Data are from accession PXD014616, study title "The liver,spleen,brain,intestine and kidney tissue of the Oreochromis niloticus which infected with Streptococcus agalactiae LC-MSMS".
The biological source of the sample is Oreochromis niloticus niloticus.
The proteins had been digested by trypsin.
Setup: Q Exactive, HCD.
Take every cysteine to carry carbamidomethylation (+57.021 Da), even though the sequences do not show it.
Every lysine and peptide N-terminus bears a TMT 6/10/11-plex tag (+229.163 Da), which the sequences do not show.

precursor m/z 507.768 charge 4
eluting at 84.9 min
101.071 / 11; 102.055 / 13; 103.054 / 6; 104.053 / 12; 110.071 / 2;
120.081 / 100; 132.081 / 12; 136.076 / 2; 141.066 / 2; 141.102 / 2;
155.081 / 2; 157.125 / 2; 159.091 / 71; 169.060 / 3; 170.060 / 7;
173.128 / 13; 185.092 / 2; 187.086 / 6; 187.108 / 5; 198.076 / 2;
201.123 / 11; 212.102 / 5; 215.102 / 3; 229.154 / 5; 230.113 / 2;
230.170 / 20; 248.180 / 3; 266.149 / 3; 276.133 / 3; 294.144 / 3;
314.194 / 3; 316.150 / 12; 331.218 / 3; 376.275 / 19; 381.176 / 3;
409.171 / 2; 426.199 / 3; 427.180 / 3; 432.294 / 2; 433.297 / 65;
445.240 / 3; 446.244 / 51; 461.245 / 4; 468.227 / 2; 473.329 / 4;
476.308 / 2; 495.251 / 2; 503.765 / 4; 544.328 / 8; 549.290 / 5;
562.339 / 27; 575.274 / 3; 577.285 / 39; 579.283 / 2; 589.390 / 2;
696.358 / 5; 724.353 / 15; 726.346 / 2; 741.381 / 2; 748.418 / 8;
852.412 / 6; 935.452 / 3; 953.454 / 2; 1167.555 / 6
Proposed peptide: TDMFQTVDLWEGK [99%]
Mods: only the fixed ones
Share of listed intensity explained: 83%
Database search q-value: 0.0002
Protein match: Transgelin (TAGLN, I3KIQ6)
Residues: 114-126
Precursor neutral mass: 2027.043 Da
Ion assignments:
101.071,imm Q
102.055,imm E
104.053,imm M
120.081,imm F
159.091,imm W
173.128,int(TV-CO)
187.108,int(VD-CO)
201.123,int(TV)
212.102,int(QT-H2O)
215.102,int(VD)
230.113,int(QT)
230.170,whole tag
276.133,int(FQ)
316.150,int(TVD)
331.218,b1
376.275,y1
433.297,y2
446.244,b2
544.328,y3-H2O
549.290,a3
562.339,y3
577.285,b3
696.358,a4
724.353,b4
748.418,y4
852.412,b5
935.452,b6-H2O
953.454,b6
1167.555,b8